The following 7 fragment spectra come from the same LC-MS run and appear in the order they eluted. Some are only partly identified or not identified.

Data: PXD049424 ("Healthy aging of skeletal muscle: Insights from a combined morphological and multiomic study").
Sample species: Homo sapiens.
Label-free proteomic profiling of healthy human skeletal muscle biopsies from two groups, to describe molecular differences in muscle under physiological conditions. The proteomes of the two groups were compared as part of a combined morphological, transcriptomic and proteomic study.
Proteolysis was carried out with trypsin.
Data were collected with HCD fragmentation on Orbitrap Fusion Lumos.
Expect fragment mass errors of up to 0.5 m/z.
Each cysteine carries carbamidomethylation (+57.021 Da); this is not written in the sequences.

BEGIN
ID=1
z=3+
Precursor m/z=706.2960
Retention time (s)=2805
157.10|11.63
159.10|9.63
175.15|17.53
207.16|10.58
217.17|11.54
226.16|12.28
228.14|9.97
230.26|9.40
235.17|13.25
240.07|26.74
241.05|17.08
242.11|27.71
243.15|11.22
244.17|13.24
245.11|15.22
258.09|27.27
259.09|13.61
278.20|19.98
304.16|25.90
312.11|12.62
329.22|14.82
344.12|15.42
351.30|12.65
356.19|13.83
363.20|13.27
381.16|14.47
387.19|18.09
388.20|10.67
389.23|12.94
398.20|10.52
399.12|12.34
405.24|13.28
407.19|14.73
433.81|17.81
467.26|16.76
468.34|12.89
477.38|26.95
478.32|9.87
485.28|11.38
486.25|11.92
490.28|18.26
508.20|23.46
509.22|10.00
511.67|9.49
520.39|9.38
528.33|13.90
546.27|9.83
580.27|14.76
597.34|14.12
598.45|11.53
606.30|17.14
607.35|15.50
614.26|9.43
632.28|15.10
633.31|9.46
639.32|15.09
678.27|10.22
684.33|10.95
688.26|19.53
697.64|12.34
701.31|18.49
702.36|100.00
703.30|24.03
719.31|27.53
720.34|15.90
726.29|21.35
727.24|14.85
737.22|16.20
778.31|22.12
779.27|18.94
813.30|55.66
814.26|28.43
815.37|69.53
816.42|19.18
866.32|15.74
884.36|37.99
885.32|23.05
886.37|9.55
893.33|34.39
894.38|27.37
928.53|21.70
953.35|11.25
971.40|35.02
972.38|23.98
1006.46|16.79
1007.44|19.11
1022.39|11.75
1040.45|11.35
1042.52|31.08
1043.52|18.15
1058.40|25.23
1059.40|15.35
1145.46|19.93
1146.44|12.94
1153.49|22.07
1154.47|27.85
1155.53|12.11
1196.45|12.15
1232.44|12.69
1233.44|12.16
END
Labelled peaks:
- 278.20: y2 +MK
- 407.19: y3 +E
- 508.20: y4 +T
- 639.32: y5 +M
- 726.29: y6 +S
- 813.30: y7 +S
- 258.09: b2 +QE
- 329.22: b3 +A
- 737.22: b7
- 240.07: b2-H2O
- 312.11: b3-NH3
- 399.12: b4-NH3
- 632.28: b6-H2O
- 719.31: b7-H2O
- 866.32: b8-H2O or y8-H2O
- 884.36: y8 or b8
- 953.35: b9-H2O or y9-H2O
- 971.40: y9 or b9
- 1040.45: b10-H2O or y10-H2O
- 1058.40: y10 or b10
- 1145.46: y11 or b11
- 1232.44: y12 or b12
- 509.22: y4 isotope
- 720.34: b7-H2O isotope
- 814.26: y7 isotope
Assignment: QEASFSSFSSSSASSMTEMK via the M+1 peak
Est. probability: 0.90
Also possible: none

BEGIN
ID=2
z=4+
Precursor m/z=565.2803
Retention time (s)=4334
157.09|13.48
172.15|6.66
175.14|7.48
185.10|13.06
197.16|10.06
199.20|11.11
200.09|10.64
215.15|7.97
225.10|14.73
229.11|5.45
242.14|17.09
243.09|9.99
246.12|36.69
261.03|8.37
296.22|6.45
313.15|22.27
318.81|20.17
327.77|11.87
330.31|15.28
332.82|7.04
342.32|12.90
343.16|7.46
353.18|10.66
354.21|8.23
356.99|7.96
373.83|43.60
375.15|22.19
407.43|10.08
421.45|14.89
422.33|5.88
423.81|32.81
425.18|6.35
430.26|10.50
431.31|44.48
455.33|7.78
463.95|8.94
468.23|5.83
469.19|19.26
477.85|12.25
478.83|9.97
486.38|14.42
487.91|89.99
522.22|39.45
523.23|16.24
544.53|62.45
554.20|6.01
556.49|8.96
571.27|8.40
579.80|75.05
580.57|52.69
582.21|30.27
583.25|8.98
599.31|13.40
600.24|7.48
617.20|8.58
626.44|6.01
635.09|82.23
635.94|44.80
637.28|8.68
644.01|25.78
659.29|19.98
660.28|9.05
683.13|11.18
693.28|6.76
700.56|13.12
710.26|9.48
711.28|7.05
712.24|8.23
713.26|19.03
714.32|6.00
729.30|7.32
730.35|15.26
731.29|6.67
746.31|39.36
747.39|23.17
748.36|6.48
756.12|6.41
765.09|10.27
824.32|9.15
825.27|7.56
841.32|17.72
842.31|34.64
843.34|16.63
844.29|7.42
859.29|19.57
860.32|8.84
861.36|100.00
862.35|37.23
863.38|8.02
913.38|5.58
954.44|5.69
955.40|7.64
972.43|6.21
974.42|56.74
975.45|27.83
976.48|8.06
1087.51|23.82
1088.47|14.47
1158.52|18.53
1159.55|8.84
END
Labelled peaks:
- 175.14: y1 +R
- 246.12: y2 +A
- 617.20: y5 +EEL
- 746.31: y6 +E
- 373.83: y6(2+)
- 859.29: y7 +L
- 430.26: y7(2+)
- 972.43: y8 +L
- 693.28: y11(2+) +QR[Deamidated]Q
- 431.31: b4
- 1158.52: b10
- 579.80: b10(2+)
- 644.01: b11(2+) +Q
- 700.56: b12(2+) +L
- 157.09: y1-H2O
- 229.11: y2-NH3
- 729.30: y6-NH3
- 954.44: y8-H2O
- 955.40: y8-NH3
- 599.31: y5-H2O or b6-NH3
- 841.32: y7-H2O or y14-H2O(2+)
- 747.39: y6 isotope
- 860.32: y7 isotope
- 1159.55: b10 isotope
Assignment: AETEQGEQQR[Deamidated]QLLEEELAR
Est. probability: 0.90
Also possible: none

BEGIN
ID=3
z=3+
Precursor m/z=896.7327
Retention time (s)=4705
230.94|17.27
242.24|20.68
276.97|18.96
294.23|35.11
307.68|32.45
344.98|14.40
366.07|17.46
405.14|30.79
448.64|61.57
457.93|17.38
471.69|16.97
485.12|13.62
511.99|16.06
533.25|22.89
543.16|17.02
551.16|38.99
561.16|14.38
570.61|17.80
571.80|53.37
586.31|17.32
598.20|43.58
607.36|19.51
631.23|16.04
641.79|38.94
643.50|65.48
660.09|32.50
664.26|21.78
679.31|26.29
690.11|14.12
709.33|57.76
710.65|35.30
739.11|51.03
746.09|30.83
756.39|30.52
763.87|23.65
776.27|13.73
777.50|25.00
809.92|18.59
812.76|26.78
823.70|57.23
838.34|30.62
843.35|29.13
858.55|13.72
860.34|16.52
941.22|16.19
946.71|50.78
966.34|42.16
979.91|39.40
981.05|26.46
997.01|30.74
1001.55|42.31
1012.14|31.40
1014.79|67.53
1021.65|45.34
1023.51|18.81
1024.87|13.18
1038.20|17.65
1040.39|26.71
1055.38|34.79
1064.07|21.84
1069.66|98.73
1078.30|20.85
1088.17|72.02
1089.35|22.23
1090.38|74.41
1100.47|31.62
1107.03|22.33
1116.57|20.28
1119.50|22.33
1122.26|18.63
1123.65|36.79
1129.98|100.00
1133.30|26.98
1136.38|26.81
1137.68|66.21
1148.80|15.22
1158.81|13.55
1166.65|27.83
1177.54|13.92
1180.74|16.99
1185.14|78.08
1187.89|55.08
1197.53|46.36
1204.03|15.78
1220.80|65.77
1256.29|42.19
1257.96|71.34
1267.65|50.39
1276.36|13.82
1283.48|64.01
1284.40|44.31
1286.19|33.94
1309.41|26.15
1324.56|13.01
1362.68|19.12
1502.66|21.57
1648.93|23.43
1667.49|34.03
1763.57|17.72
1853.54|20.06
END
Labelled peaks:
- 294.23: y2 +FK
- 551.16: y4 +QE
- 664.26: y5 +I
- 1021.65: y8 +QTQ
- 1283.48: y10 +FD
- 1648.93: y13 +FSM
- 1166.65: y20(2+)
- 1040.39: b10
- 1069.66: b19(2+)
- 1024.87: y18-H3PO4(2+)
- 756.39: b8-H3PO4
- 843.35: b9-H3PO4
- 1023.51: b10-NH3
- 1284.40: y10 isotope
Assignment: RTVEGGS[Phospho]SSVFSMFDQTQIQEFK
Est. probability: 0.45
Also possible: RTVEGGSS[Phospho]SVFSMFDQTQIQEFK (0.25); RTVEGGSSS[Phospho]VFSMFDQTQIQEFK (0.15)
The peaks do not settle the modification site.

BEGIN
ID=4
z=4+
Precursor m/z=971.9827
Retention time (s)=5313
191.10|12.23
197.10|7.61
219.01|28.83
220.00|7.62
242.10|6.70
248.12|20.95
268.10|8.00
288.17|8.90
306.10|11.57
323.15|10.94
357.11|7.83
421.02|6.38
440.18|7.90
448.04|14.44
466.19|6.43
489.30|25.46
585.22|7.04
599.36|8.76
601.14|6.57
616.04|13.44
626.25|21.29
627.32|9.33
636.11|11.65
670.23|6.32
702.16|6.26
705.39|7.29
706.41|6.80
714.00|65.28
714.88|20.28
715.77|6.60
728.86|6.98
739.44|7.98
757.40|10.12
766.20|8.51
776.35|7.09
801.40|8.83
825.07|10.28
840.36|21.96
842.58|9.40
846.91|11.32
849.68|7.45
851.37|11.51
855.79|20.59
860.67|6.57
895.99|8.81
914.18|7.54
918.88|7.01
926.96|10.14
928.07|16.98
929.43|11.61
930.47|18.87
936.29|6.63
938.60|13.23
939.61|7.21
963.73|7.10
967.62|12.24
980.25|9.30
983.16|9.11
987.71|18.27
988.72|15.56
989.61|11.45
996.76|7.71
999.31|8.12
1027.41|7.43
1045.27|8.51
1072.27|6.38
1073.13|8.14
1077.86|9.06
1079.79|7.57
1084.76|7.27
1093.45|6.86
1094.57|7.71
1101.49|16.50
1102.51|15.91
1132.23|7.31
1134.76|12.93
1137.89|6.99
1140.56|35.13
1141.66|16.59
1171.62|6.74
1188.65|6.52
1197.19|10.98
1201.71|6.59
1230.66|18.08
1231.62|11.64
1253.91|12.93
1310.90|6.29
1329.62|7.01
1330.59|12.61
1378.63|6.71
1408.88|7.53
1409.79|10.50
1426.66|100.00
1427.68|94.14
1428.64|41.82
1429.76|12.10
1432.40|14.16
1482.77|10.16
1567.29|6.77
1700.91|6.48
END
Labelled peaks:
- 489.30: y5
- 626.25: y6 +H
- 739.44: y7 +I
- 840.36: y8 +T
- 1102.51: y10 +N[Deamidated]F
- 1330.59: y12 +VE
- 1427.68: y13 +P
- 1700.91: y16 +SSV
- 1077.86: y21(2+)
- 1197.19: y23(2+) +TH
- 1253.91: y24(2+) +L
- 1432.40: y27(2+) +EDI
- 1482.77: y28(2+) +T
- 1140.56: y33(3+)
- 219.01: b2 +SM
- 306.10: b3 +S
- 466.19: b4 +C
- 1093.45: b21(2+)
- 357.11: y3-H2O
- 926.96: y18-H2O(2+)
- 448.04: b4-H2O
- 191.10: a2
- 967.62: parent-H2O(4+)
- 627.32: y6 isotope
- 1428.64: y13 isotope
Assignment: SMSCPSTGLTEDILTHIGNVASSVPVEN[Deamidated]FTIHGGLSR
Est. probability: 0.25
Also possible: SMSCPSTGLTEDILTHIGN[Deamidated]VASSVPVENFTIHGGLSR (0.25); SMSCPSTGLTEDILTHIGNVASSVPVENFTIHGGLSR via the M+1 peak (0.25)

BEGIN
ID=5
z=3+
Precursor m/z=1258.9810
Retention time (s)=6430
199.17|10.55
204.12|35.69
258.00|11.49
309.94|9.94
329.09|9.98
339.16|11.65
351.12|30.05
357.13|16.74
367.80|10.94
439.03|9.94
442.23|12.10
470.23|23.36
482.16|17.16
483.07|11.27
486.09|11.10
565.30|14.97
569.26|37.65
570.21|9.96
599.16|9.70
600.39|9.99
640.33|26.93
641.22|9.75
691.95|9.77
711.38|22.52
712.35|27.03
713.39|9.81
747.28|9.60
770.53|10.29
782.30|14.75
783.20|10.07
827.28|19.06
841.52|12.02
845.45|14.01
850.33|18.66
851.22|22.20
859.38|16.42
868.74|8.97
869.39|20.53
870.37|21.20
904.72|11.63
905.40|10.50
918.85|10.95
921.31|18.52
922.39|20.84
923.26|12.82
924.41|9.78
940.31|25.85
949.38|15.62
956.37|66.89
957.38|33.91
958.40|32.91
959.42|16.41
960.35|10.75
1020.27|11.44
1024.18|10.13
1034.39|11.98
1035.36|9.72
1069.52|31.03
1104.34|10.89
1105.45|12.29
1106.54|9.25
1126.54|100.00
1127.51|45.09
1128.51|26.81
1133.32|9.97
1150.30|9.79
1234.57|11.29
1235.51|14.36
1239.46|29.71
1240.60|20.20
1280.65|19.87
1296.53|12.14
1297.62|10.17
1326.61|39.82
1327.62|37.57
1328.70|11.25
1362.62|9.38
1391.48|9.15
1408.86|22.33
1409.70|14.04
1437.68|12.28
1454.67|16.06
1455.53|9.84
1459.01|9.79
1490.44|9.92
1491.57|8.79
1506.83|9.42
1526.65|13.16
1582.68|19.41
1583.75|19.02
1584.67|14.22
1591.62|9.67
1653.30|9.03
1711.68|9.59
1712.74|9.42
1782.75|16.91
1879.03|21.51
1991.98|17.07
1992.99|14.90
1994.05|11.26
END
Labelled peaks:
- 204.12: y2 +GK
- 351.12: y3 +F
- 482.16: y4 +M
- 569.26: y5 +S
- 640.33: y6 +A
- 711.38: y7 +A
- 782.30: y8 +A
- 869.39: y9 +S
- 956.37: y10 +S
- 1069.52: y11 +L
- 1126.54: y12 +G
- 1239.46: y13 +L
- 1326.61: y14 +S
- 1454.67: y15 +Q
- 1582.68: y17 +GA
- 1711.68: y18 +E
- 1782.75: y19 +A
- 1408.86: y29(2+)
- 1653.30: y33(2+)
- 470.23: b5
- 712.35: b7 +LE
- 859.38: b8 +F
- 1506.83: b14
- 904.72: b17(2+) +TAE
- 1879.03: b18 +A
- 1991.98: b19 +I
- 1437.68: y15-NH3
- 565.30: b6-H2O
- 841.52: b8-H2O
- 199.17: a2
- 442.23: a5
- 570.21: y5 isotope
- 641.22: y6 isotope
- 713.39: b7 isotope
- 957.38: y10 isotope
- 1127.51: y12 isotope
- 1240.60: y13 isotope
- 1327.62: y14 isotope
- 1455.53: y15 isotope
- 1583.75: y17 isotope
- 1712.74: y18 isotope
- 1992.99: b19 isotope
Assignment: ILTAALEFVPAHGWTAEAIAEGAQSLGLSSAAASMFGK via the M+1 peak
Est. probability: 0.90
Also possible: none

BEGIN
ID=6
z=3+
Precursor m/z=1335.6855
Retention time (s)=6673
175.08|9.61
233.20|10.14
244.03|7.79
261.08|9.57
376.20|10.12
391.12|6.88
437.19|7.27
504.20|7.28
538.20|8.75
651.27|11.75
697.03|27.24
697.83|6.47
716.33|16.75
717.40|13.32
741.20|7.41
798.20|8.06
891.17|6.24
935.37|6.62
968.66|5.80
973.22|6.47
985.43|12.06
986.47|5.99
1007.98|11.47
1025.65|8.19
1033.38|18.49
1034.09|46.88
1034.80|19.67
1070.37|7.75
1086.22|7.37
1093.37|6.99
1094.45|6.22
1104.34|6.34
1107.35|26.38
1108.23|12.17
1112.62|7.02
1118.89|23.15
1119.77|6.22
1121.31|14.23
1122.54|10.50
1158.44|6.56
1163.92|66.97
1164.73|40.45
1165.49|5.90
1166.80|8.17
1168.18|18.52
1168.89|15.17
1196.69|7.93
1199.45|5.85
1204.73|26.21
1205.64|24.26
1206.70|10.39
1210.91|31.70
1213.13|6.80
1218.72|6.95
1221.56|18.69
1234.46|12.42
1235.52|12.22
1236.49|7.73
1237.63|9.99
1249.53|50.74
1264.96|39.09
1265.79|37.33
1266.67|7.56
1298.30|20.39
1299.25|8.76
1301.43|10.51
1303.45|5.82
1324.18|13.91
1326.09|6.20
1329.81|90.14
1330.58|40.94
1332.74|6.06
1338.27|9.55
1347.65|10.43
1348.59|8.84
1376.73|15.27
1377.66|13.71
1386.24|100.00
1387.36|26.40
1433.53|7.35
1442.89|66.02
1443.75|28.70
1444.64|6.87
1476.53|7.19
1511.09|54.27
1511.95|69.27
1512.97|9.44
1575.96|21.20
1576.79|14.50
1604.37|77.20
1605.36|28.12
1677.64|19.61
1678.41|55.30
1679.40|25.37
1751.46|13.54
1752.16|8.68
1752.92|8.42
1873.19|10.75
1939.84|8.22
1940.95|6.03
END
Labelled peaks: nothing assigned
Assignment: unidentified

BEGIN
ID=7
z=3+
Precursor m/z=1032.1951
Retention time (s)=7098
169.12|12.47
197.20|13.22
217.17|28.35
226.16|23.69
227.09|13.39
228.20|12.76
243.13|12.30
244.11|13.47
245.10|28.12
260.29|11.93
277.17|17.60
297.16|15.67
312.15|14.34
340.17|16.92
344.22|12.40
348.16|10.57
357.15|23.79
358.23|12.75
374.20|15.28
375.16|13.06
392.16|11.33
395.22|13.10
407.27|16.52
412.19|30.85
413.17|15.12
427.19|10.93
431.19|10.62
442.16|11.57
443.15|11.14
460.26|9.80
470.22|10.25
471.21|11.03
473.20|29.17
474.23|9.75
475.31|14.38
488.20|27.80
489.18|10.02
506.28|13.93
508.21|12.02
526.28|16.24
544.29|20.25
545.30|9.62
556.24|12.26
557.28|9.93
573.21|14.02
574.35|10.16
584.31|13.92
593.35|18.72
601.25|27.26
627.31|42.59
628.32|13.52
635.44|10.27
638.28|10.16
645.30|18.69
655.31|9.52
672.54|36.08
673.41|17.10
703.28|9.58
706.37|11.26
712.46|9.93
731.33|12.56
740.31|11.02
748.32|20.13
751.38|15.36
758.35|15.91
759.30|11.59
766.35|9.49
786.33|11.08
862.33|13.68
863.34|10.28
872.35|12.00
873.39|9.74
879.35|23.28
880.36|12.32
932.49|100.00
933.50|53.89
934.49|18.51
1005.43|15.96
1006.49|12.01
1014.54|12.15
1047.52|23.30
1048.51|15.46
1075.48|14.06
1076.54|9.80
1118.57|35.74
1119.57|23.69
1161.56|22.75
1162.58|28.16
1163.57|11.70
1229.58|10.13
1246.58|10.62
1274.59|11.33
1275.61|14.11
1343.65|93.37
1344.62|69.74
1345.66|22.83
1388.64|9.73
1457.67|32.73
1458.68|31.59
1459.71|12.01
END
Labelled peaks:
- 260.29: y2 +LK
- 407.27: y3 +F
- 506.28: y4 +V
- 593.35: y5 +S
- 297.16: y5(2+)
- 706.37: y6 +L
- 932.49: y8 +PE
- 1047.52: y9 +D
- 1118.57: y10 +A
- 1246.58: y11 +Q
- 1343.65: y12 +P
- 672.54: y12(2+)
- 1457.67: y13 +N
- 245.10: b2 +ML
- 374.20: b3 +E
- 488.20: b4 +N
- 601.25: b5 +I
- 748.32: b6 +F
- 879.35: b7 +M
- 1075.48: b9 +PV
- 243.13: y2-NH3
- 1229.58: y11-NH3
- 731.33: b6-NH3
- 862.33: b7-NH3
- 217.17: a2
- 489.18: b4 isotope
- 880.36: b7 isotope
- 933.50: y8 isotope
- 1048.51: y9 isotope
- 1076.54: b9 isotope
- 1119.57: y10 isotope
- 1344.62: y12 isotope
- 1458.68: y13 isotope
Assignment: MLENIFMPVFEATINPQADPELSVFLK via the M+1 peak
Est. probability: 0.85
Also possible: MLENIFMPVFEATIN[Deamidated]PQADPELSVFLK (0.10)
Either deamidation, or the instrument picked a heavier isotope.